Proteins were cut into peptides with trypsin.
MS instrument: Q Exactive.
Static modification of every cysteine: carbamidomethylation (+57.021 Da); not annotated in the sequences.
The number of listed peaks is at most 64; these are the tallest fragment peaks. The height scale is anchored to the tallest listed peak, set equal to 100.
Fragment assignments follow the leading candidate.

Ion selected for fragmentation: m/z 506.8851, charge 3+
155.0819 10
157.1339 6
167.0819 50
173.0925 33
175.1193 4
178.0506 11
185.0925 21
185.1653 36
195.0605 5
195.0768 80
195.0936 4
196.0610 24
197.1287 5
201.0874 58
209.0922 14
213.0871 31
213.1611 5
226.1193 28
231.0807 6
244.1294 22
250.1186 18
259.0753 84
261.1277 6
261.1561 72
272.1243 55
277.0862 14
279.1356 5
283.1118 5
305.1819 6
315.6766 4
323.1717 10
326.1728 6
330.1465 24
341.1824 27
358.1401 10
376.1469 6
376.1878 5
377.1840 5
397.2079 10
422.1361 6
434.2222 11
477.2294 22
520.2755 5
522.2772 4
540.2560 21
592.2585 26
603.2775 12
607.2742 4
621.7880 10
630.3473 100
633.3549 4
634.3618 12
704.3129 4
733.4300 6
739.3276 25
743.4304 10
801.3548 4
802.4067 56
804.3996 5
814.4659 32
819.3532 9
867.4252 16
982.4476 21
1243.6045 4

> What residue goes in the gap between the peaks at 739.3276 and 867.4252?
Between the peaks lies a gap of 128.0976, matching lysine (K), for which the residue mass is 128.0950.

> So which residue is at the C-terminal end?
The residue is lysine (K).

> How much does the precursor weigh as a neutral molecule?
Multiplying (m/z − 1.00728) by 3 gives a neutral mass of 1517.633 Da.

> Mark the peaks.
213.0871 b2-CH4SO, 244.1294 y2-NH3, 259.0753 b2-H2O, 261.1561 y2, 277.0862 b2, 341.1824 internal PDK, 376.1878 y3, 422.1361 b3-H2O, 477.2294 y4, 540.2560 y9^2, 592.2585 y5, 603.2775 internal PDKFD, 621.7880 y10^2, 739.3276 y6, 867.4252 y7, 982.4476 y8

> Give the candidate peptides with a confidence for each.
1) EM[Oxidation]YPDKFDTDNK (high, 99%)

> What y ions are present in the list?
y2, y3, y4, y5, y6, y7, y8, y9 and y10.

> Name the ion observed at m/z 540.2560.
m/z 540.2560 represents y9^2, namely the last 9 residues (PDKFDTDNK), charge 2+.

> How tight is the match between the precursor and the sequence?
By calculation the m/z is 506.8854, which means an error of -0.6 ppm.